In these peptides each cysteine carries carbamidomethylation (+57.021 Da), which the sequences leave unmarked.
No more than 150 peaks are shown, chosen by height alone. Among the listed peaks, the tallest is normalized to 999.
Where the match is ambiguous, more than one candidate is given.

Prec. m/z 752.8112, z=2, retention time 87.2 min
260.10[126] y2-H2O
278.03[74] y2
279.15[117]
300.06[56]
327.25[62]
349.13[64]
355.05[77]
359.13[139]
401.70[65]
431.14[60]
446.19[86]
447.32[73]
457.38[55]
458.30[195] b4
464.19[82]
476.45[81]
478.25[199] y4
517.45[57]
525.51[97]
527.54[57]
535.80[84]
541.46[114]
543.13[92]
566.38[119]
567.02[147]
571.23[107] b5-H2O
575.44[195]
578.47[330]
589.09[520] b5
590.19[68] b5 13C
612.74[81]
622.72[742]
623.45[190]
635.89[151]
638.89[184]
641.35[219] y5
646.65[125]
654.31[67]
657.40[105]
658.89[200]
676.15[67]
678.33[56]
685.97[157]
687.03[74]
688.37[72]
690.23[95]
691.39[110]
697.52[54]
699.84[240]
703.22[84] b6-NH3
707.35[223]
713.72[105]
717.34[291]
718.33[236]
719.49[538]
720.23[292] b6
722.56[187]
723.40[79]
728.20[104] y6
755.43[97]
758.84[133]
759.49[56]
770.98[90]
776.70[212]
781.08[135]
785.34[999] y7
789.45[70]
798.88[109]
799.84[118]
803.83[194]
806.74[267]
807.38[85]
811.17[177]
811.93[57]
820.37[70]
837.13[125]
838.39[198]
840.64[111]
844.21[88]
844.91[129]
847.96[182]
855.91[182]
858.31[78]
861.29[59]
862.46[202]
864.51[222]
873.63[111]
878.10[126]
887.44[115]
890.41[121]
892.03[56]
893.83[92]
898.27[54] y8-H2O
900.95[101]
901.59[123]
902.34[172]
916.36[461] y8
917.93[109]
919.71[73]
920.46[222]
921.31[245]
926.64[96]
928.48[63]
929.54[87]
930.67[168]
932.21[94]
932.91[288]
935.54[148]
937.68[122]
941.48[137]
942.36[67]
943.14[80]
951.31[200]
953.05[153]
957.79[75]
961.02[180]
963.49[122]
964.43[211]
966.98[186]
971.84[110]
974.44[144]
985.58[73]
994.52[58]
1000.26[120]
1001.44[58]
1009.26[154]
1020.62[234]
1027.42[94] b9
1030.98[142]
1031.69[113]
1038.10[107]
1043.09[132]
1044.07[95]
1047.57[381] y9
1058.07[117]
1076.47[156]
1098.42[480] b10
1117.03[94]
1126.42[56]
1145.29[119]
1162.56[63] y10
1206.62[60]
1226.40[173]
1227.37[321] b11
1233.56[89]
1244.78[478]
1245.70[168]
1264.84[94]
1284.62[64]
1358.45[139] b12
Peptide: [Formyl]-LSNDMMGSYAEMK (0.90)
Precursor mass error: +2.3 ppm
Explained intensity: 22%
From protein: Apolipoprotein B-100 (APOB, P04114)
Location: 1738-1750

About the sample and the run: Sample source (organism): Homo sapiens. Recorded for this sample: material: blood plasma, immunodepleted of 14 abundant proteins. Digestion of the proteins employed trypsin. The spectra come from LTQ Orbitrap Elite, and fragmentation was by CID. Fragment m/z values are accurate only to about 0.5.